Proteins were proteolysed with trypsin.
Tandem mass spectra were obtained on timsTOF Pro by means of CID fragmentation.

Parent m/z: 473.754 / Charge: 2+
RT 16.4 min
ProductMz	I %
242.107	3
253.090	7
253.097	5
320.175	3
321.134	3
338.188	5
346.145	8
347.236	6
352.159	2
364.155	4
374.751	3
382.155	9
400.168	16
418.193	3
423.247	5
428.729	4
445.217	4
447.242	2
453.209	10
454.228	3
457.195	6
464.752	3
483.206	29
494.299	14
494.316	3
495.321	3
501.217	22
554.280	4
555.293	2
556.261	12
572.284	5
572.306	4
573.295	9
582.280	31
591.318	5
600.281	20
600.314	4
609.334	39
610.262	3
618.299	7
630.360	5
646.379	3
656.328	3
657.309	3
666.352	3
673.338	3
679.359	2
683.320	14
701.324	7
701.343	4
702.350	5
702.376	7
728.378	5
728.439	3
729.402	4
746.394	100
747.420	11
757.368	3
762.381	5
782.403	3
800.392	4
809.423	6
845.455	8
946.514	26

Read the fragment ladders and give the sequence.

From precursor m/z 473.754 and charge 2+, the neutral mass comes to 945.493 Da.

y series, read from the C-terminus, beginning at water plus a proton (19.018):
y(n) 494.299: +475.281 = an unresolved gap
y(n) 609.334: +115.035 = D
y(n) 746.394: +137.060 = H
y(n) 845.455: +99.061 = V
Between the last y ion and the whole peptide (MH+): 101.05 = T

b series, reading in from the N-terminus, initial value a proton (1.007):
b(n) 338.188: +337.181 = an unresolved gap
b(n) 453.209: +115.021 = D
b(n) 600.281: +147.072 = F
b(n) 701.324: +101.043 = T
b(n) 800.392: +99.068 = V
Spacing between the final b ion and MH+ minus water: 128.10 = K

The sequence assigned to this spectrum is TVHDFTVK, and its computed mass is 945.492 Da.

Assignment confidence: 99%
Explained peaks: 320.18: b3-H2O | 338.19: b3 | 453.21: b4 | 464.75: precursor-H2O^2+ | 494.30: y4 | 572.28: a5 | 591.32: y5-H2O | 600.28: b5 | 609.33: y5 | 673.34: a6 | 683.32: b6-H2O | 701.32: b6 | 728.38: y6-H2O | 746.39: y6 | 800.39: b7 | 845.46: y7